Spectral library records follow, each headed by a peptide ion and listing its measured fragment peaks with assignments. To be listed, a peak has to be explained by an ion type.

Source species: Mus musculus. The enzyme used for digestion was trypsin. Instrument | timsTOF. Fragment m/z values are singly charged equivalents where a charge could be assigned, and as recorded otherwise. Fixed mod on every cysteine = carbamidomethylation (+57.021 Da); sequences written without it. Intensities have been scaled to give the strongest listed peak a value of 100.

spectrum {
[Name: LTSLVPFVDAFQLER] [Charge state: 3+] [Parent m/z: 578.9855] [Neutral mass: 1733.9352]
#Product m/z  INTENSITY  annotation
1221.620  14  y10
1124.573  7  y9
977.505  20  y8
878.436  56  y7
763.411  28  y6
692.371  29  y5
545.302  25  y4
528.280  6  y4-NH3
514.322  8  b5
496.312  7  b5-H2O
459.221  17  internal PFVD
417.245  17  y3
415.254  5  b4
401.240  7  internal TSLV
397.245  7  b4-H2O
344.196  7  internal VPF
304.161  7  y2
302.171  8  b3
284.160  16  b3-H2O
276.134  6  internal FQ
245.128  19  internal PF
217.134  19  internal PF-CO
215.139  14  b2
201.123  21  internal SL
197.128  6  b2-H2O
187.144  12  a2
175.119  23  y1
173.128  9  internal SL-CO
120.081  100  imm(F)
}
Posterior probability: 99%

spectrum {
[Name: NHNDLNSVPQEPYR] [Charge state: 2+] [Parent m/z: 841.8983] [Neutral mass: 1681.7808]
#Product m/z  INTENSITY  annotation
1568.742  10  y13
1431.687  38  y12
1414.672  5  y12-NH3
1317.645  16  y11
1202.613  14  y10
1089.533  26  y9
975.488  17  y8
894.407  8  b8
888.458  9  y7
876.393  14  b8-H2O
832.898  9  precursor-H2O++
795.335  5  b7
789.390  100  y6
594.265  9  b5
577.232  4  b5-NH3
481.179  10  b4
464.152  8  b4-NH3
435.235  21  y3
366.151  6  b3
349.125  7  b3-NH3
252.109  59  b2
235.083  25  b2-NH3
226.119  4  internal PQ
224.114  4  a2
175.119  10  y1
136.076  9  imm(Y)
}
Posterior probability: 95%

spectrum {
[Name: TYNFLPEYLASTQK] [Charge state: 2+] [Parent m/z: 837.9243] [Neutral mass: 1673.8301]
#Product m/z  INTENSITY  annotation
1149.617  14  y10
1036.531  100  y9
1018.517  7  y9-H2O
810.439  8  y7
574.288  7  internal PEYLA
534.290  11  y5
526.230  16  b4
498.236  12  a4
463.252  13  y4
425.182  5  internal YNF
390.166  7  internal PEY
379.161  36  b3
278.114  10  internal YN
265.118  23  b2
262.119  18  internal NF
261.160  8  internal FL
237.123  40  a2
234.124  22  internal NF-CO
233.165  8  internal FL-CO
227.103  10  internal PE
147.113  6  y1
136.076  24  imm(Y)
129.102  18  y1-H2O
120.081  78  imm(F)
}
Posterior probability: 99%